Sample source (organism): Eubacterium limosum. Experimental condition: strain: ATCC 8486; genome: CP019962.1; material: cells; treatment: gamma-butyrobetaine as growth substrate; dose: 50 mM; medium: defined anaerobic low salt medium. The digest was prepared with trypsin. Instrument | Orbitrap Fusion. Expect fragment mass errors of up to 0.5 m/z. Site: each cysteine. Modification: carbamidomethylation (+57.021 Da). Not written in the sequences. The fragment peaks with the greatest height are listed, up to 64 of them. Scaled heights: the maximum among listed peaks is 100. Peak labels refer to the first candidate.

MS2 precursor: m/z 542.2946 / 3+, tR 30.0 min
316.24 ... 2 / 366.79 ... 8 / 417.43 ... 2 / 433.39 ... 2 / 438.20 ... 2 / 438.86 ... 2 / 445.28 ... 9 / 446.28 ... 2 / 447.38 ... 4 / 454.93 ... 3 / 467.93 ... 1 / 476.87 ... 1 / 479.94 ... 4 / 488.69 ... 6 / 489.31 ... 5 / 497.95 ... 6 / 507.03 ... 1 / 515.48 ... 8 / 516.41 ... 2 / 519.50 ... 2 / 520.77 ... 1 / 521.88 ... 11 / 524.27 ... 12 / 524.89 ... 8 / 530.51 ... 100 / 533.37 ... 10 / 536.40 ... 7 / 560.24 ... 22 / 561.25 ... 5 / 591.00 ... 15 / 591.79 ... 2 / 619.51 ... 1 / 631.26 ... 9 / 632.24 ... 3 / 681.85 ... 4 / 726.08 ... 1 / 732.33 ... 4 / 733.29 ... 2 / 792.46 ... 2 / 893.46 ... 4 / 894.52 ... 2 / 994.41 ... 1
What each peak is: 445.28 y4, 560.24 y5 +D, 631.26 y6 +A, 316.24 y6(2+), 732.33 y7 +T, 366.79 y7(2+), 417.43 y8(2+) +T, 792.46 b7, 893.46 b8 +T, 447.38 b8(2+), 497.95 b9(2+) +T, 533.37 b10(2+) +A, 591.00 b11(2+) +D, 488.69 b9-H2O(2+), 524.27 b10-H2O(2+), 446.28 y4 M+1, 561.25 y5 M+1, 632.24 y6 M+1, 733.29 y7 M+1, 894.52 b8 M+1
Interpretation: LSLHLDLTTADGNVR
Conf.: 99%
PTMs: none; Chemical formula: C69H117N21O24; Calculated mass: 1623.8580 Da; Mass error: +2.4 ppm; Bonds covered: 5 of 14; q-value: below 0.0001; From protein: LPXTG-motif cell wall anchor domain-containing protein (B2M23_09170, A0AAC9QU48); Precursor neutral mass: 1623.862 Da; Stretches of unproven order: L1-L7, G12-R15